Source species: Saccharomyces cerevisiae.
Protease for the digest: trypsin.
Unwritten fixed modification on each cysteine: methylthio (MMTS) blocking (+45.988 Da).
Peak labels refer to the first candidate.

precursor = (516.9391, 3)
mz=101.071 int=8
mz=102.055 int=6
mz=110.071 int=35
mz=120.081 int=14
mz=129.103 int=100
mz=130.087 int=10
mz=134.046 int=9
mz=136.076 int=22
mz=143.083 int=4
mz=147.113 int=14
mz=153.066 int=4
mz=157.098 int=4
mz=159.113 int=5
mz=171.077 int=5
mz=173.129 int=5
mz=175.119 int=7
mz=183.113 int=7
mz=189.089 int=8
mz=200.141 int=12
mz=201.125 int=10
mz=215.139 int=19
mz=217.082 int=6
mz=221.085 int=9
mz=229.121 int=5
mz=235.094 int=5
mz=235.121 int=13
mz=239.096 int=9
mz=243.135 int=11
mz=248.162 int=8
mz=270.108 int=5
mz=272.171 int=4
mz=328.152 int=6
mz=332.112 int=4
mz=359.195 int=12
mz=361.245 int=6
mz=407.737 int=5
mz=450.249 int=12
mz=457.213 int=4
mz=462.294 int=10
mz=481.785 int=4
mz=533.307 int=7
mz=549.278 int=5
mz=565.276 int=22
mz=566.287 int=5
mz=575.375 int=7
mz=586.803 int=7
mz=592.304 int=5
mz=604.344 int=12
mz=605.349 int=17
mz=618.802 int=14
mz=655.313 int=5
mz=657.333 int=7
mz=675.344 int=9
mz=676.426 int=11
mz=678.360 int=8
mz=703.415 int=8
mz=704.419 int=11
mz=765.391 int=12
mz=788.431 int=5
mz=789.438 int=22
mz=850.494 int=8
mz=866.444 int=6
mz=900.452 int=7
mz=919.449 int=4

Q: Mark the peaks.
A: 175.119 -> y1 +R, 450.249 -> y3 +FQ, 565.276 -> y4 +D, 678.360 -> y5 +L, 765.391 -> y6 +S, 866.444 -> y7 +T, 675.344 -> y12^2, 200.141 -> b2 +AK, 183.113 -> b2-NH3, 101.071 -> imm Q, 120.081 -> imm F

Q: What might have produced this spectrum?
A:
1. AKPPTTSTSLDFQR (confidence 99%)

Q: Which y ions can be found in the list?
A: y1, y3, y4, y5, y6, y7 and y12.

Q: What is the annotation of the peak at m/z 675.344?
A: Assignment for m/z 675.344: y12^2, i.e. the last 12 residues (PPTTSTSLDFQR), charge 2+.

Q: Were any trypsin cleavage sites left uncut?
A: There are none.